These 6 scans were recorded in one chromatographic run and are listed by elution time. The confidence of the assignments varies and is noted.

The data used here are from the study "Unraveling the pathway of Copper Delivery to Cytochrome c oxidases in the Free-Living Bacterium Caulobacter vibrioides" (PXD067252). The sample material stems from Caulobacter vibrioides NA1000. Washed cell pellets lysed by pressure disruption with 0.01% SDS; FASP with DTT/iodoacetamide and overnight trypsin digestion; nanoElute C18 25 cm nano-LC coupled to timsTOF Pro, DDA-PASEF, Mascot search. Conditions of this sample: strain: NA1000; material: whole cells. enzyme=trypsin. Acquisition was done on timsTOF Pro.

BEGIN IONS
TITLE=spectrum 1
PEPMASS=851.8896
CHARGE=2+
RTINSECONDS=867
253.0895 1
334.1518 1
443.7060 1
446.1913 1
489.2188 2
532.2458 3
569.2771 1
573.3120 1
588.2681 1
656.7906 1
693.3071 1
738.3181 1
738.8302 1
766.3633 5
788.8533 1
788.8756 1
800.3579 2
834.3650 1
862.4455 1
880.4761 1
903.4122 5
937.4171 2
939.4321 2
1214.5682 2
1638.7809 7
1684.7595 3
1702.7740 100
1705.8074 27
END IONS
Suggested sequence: GVAM(+15.99)NPVDHPHGGGEGR
ID confidence: 90%
Molecular formula: C69H107N25O24S
Peak labels:
- y6, 532.2458
- y8, 766.3633
- y9, 903.4122
- y12, 1214.5682
- y14++, 738.3181
- b5, 489.2188
- b8, 800.3579
- b9, 937.4171
- y9-NH3++, 443.7060
- parent, 1702.7740

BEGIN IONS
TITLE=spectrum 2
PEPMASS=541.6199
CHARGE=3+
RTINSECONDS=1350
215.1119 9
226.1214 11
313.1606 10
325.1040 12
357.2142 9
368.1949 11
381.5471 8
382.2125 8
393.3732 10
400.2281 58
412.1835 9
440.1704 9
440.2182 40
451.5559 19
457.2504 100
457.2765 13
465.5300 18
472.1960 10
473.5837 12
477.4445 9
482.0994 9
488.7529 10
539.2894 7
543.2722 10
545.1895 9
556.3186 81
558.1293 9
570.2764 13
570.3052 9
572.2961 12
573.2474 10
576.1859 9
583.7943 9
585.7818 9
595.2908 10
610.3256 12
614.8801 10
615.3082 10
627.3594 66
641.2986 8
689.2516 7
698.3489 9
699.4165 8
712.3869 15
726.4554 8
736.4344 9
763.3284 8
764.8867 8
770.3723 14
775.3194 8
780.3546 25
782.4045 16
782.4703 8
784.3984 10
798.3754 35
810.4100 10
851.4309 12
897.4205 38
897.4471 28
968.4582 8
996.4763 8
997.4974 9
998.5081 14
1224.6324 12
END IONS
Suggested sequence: EKPQEGEVVAVGPGAR
ID confidence: 90%
Molecular formula: C69H115N21O24
Peak labels:
- y4, 400.2281
- y5, 457.2504
- y6, 556.3186
- y7, 627.3594
- b7, 798.3754
- b8, 897.4205
- y5-NH3, 440.2182
- y6-NH3, 539.2894
- y7-NH3, 610.3256
- b7-H2O, 780.3546
- internal-PQEG, 412.1835

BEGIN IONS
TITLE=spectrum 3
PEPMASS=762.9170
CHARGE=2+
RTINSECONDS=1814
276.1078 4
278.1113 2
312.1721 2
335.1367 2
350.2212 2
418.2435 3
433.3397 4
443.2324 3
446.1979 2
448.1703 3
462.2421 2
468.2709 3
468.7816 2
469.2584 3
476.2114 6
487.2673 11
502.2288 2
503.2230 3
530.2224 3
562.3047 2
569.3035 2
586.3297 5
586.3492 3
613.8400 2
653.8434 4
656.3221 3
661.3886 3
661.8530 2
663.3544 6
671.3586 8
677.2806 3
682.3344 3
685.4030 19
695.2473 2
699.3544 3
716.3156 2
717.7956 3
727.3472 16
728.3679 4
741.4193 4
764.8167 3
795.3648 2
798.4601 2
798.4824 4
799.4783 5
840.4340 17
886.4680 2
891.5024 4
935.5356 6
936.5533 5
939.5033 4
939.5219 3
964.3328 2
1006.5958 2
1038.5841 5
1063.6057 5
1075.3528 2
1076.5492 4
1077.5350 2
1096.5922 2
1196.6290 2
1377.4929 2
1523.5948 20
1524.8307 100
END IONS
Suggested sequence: ALNYGAHIVVGTPGR
ID confidence: 99%
Molecular formula: C68H109N21O19
Peak labels:
- y5, 487.2673
- y6, 586.3297
- y7, 685.4030
- y8, 798.4824
- y9, 935.5356
- y9++, 468.2709
- y10, 1006.5958
- y11, 1063.6057
- y12++, 613.8400
- b4, 462.2421
- b7, 727.3472
- b8, 840.4340
- b9, 939.5033
- b10, 1038.5841
- b12, 1196.6290
- y3-NH3, 312.1721
- y5-H2O, 469.2584
- y6-NH3, 569.3035
- y13-H2O++, 661.8530
- b5-NH3, 502.2288
- a7, 699.3544
- parent, 1524.8307
- internal-NYG, 335.1367
- internal-HIV, 350.2212

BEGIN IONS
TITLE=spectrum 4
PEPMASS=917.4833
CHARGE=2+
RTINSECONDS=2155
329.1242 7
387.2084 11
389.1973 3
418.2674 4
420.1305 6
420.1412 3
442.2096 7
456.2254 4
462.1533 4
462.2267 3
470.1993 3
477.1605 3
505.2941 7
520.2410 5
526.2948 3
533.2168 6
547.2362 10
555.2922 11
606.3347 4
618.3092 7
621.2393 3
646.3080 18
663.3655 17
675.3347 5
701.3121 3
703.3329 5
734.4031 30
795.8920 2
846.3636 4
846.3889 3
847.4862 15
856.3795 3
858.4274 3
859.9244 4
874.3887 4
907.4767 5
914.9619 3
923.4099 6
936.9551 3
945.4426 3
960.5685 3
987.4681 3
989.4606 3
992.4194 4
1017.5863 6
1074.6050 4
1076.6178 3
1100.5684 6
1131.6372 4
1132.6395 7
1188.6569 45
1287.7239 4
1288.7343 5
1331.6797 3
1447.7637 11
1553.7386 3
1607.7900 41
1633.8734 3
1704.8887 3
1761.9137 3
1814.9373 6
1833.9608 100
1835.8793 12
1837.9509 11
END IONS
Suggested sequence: LIC(+57.02)C(+57.02)VGGGGLIAGTSTAVK
ID confidence: 99%
Molecular formula: C77H136N22O25S2
Peak labels:
- y4, 418.2674
- y5, 505.2941
- y6, 606.3347
- y7, 663.3655
- y8, 734.4031
- y9, 847.4862
- y10, 960.5685
- y11, 1017.5863
- y12, 1074.6050
- y13, 1131.6372
- y14, 1188.6569
- y15, 1287.7239
- y16, 1447.7637
- y17, 1607.7900
- b3, 387.2084
- b4, 547.2362
- b5, 646.3080
- b6, 703.3329
- b9, 874.3887
- b10, 987.4681
- b11, 1100.5684
- y17-NH3++, 795.8920
- b9-H2O, 856.3795
- a5, 618.3092
- a6, 675.3347
- a9, 846.3889
- parent, 1833.9608
- internal-C(+57.02)C(+57.02)VG, 477.1605
- internal-IC(+57.02)C(+57.02)V, 533.2168
- y15 isotope, 1288.7343

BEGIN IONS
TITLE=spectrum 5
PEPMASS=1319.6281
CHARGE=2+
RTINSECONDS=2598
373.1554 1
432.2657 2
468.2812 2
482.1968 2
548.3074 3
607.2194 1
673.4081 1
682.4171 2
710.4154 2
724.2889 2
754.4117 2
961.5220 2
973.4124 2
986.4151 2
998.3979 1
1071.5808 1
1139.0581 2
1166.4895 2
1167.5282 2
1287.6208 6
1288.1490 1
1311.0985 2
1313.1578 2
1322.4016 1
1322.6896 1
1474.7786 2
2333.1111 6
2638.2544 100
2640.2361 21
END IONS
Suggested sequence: ASM(+15.99)PGM(+15.99)MDTVLNLGLNDETVEGLAK
ID confidence: 55%
Not ruled out: other [45%]
Peak labels:
- y22, 2333.1111
- b6, 607.2194
- b11, 1166.4895
- parent-CH4SO++, 1287.6208
- parent-NH3++, 1311.0985
- parent, 2638.2544

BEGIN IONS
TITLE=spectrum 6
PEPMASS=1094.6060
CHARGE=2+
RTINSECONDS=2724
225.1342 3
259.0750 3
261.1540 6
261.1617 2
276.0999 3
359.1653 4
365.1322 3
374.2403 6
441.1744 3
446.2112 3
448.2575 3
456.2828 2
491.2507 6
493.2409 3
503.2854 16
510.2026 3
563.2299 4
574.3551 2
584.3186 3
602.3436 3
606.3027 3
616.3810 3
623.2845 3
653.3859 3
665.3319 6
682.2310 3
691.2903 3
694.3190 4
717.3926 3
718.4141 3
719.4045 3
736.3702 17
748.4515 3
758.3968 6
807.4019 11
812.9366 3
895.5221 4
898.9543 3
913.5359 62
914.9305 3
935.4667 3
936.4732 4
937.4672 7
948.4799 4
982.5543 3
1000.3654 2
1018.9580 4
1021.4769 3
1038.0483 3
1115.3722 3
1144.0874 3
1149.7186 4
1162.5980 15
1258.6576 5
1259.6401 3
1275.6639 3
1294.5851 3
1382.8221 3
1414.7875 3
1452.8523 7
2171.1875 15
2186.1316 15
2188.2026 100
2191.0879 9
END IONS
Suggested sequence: LIM(+15.99)QYAAQNLIPVTLELGGK
ID confidence: 99%
Molecular formula: C99H166N24O29S
Peak labels:
- y3, 261.1540
- y4, 374.2403
- y5, 503.2854
- y9, 913.5359
- y14, 1452.8523
- y19++, 1038.0483
- b5, 665.3319
- b6, 736.3702
- b7, 807.4019
- b8, 935.4667
- b10, 1162.5980
- b11, 1275.6639
- y9-H2O, 895.5221
- y14-NH3++, 718.4141
- b11-NH3, 1258.6576
- parent, 2188.2026
- internal-M(+15.99)QYA, 510.2026
- internal-PVTLEL, 653.3859